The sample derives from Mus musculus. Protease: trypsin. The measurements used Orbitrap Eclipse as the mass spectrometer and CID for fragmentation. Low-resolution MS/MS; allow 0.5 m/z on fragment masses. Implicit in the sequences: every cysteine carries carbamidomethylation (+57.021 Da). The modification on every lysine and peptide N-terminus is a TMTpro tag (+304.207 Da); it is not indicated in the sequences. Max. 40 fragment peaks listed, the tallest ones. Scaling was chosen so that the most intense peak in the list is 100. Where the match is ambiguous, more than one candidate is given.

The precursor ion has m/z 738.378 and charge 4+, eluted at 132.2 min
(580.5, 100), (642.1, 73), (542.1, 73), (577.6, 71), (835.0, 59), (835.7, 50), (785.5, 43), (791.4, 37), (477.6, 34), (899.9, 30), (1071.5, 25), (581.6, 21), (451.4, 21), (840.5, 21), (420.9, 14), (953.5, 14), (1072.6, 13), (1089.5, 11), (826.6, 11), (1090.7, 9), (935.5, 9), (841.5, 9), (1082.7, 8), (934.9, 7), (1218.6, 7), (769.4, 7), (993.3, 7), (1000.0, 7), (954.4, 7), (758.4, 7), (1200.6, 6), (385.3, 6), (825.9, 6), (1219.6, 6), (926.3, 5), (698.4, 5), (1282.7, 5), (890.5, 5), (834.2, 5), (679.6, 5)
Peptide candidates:
#1 DFMAALEAEPYDDIVGETVEK | 0.99
Mods: only the fixed ones
Bonds covered: 11 of 20
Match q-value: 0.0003
Neutral mass: 2949.483 Da
Residues whose order the peaks leave open: D1-M3, P10-V15, G16-T18
Assignments:
420.9	b5++
451.4	y1
477.6	b6++
542.1	b7++
577.6	b8++
580.5	y2
581.6	y2 isotope
642.1	b9++
679.6	y3
698.4	b3
769.4	b4
835.0	y12++
840.5	b5
841.5	b5 isotope
890.5	y13-H2O++
899.9	y13++
926.3	y14-H2O++
953.5	b6
954.4	b6 isotope
993.3	b15++
1082.7	b7
1282.7	b9